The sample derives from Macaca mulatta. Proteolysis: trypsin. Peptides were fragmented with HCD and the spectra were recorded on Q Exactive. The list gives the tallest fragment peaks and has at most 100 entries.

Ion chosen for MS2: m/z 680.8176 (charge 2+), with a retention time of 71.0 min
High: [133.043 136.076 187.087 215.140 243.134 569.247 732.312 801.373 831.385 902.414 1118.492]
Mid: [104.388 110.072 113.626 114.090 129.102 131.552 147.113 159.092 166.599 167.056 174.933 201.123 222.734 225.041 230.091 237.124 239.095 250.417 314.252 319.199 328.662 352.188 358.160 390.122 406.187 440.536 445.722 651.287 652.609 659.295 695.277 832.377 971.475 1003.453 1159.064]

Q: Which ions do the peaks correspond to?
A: y3 406.19, y4 569.25, y5 732.31, y6 831.39, y7 902.41, y8 1003.45, y9 1118.49, b2 243.13, b3 358.16, a2 215.14, imm C(cam) 133.04, imm Y 136.08

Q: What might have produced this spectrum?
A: LEDTAVYYC(+57.02)AR
Match confidence: good